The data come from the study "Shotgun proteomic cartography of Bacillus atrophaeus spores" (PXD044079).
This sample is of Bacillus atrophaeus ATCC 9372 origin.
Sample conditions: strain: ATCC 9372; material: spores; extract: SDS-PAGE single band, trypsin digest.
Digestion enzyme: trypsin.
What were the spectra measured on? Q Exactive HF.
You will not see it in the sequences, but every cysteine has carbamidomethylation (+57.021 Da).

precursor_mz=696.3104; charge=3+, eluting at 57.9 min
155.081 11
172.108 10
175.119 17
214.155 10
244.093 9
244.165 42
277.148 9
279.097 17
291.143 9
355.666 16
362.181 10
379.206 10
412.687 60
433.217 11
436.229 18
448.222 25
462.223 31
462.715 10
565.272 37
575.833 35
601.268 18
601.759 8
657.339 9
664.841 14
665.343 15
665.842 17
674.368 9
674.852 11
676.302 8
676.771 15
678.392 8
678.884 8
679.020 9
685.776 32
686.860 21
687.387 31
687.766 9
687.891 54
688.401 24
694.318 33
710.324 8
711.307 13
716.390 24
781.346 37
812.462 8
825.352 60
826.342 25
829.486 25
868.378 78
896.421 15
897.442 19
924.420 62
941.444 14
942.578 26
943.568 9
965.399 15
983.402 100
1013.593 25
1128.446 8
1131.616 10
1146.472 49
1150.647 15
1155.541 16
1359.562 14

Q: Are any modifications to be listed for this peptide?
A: None.

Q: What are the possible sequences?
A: QAVYHENVYDSSEENFR
Chance of being right: 99%
Other candidates: none

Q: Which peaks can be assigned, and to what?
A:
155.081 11 none
172.108 10 a2
175.119 17 y1
214.155 10 none
244.093 9 int(EN)
244.165 42 none
277.148 9 none
279.097 17 int(YD)
291.143 9 b5-H2O 2+
355.666 16 b6-H2O 2+
362.181 10 none
379.206 10 none
412.687 60 b7-H2O 2+
433.217 11 none
436.229 18 y3
448.222 25 none
462.223 31 b8-H2O 2+
462.715 10 b8-NH3 2+
565.272 37 y4
575.833 35 none
601.268 18 b10-H2O 2+
601.759 8 b10-NH3 2+
657.339 9 none
664.841 14 none
665.343 15 none
665.842 17 none
674.368 9 none
674.852 11 none
676.302 8 y5-H2O
676.771 15 none
678.392 8 none
678.884 8 none
679.020 9 none
685.776 32 none
686.860 21 none
687.387 31 none
687.766 9 none
687.891 54 none
688.401 24 none
694.318 33 y5
710.324 8 b6-H2O
711.307 13 b6-NH3
716.390 24 none
781.346 37 y6
812.462 8 none
825.352 60 b7-NH3
826.342 25 b14 2+
829.486 25 none
868.378 78 y7
896.421 15 none
897.442 19 none
924.420 62 b8-NH3
941.444 14 b8
942.578 26 none
943.568 9 none
965.399 15 y8-H2O
983.402 100 y8
1013.593 25 none
1128.446 8 y9-H2O
1131.616 10 none
1146.472 49 y9
1150.647 15 none
1155.541 16 none
1359.562 14 none

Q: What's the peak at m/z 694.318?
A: m/z 694.318 is y5: the last 5 residues (EENFR), charge 1+.

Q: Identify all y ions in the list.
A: y1, y3, y4, y5, y6, y7, y8 and y9.

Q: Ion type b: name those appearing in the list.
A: b8 and b14.

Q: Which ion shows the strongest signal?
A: It is y8 at m/z 983.402: the last 8 residues (DSSEENFR), charge 1+.